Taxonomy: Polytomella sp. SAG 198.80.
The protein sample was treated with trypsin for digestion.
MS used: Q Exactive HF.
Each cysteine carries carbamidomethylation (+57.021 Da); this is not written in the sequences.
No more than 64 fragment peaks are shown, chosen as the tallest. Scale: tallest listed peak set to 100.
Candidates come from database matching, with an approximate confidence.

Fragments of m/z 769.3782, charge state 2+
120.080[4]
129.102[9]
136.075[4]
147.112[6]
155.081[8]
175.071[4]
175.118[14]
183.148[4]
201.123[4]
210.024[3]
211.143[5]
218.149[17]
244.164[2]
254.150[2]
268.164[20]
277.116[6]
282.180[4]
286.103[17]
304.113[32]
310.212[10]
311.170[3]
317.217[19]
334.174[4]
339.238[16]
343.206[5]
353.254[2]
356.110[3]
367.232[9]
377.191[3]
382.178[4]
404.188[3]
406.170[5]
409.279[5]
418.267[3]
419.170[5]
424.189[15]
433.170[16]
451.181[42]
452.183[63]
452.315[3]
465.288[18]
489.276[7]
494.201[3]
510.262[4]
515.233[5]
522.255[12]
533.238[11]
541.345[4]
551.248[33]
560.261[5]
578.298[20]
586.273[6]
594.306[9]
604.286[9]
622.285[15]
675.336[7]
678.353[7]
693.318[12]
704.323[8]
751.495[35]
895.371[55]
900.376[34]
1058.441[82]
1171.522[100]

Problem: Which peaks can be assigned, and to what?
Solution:
* 147.112 = y1
* 418.267 = y4
* 578.298 = y5
* 693.318 = y6
* 895.371 = y8
* 1058.441 = y9
* 1171.522 = y10
* 586.273 = y10 2+
* 155.081 = b2
* 268.164 = b3
* 367.232 = b4
* 129.102 = y1-H2O
* 339.238 = a4
* 310.212 = int PLV
* 136.075 = immonium Y

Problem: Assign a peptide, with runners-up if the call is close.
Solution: {"GPLVIYSDDCGITK": "99%"}

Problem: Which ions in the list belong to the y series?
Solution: y1, y4, y5, y6, y8, y9 and y10.

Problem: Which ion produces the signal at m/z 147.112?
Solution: The ion at m/z 147.112 is y1, corresponding to the last residue (K), charge 1+.

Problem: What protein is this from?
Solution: Large ribosomal subunit protein uL4 C-terminal domain-containing protein (PPAR00522_LOCUS1635, A0A7S0UQD0, Polytomella parva), residues 205 to 218.

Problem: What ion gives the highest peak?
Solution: The ion at m/z 1171.522 is y10, corresponding to the last 10 residues (IYSDDCGITK), charge 1+.